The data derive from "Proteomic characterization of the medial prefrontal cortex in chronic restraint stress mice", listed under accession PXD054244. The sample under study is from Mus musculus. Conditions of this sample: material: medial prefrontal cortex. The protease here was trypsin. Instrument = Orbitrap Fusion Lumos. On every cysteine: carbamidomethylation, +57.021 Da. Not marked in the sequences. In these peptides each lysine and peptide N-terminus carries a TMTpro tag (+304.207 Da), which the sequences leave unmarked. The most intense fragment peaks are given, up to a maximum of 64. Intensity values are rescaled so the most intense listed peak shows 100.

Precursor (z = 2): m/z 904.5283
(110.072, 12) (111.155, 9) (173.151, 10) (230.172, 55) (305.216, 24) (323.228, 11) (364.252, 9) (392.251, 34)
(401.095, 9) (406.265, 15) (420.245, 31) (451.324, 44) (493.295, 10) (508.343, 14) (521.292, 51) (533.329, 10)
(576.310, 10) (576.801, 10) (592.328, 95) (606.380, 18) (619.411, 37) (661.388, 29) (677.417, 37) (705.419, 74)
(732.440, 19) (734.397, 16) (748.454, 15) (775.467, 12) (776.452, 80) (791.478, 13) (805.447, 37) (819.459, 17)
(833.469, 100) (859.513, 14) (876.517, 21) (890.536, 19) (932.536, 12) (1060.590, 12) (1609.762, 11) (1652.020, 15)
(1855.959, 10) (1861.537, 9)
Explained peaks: 451.324: y1, 619.411: y3, 748.454: y4, 876.517: y5, 420.245: b1, 533.329: b2, 661.388: b3, 819.459: b5, 932.536: b6, 1060.590: b7, 392.251: a1, 305.216: intact tag
Candidate: DLQASLQEPAK 0.99
Elemental formula: C67[13C]14H136N16[15N]4O25 | Precursor error: +4.6 ppm | Explained intensity: 26% | Protein match: Islet cell autoantigen 1 (Ica1, P97411) | Residues: 432-442 | Precursor neutral mass: 1807.042 Da | Order taken from the database: A4-S5, P9-A10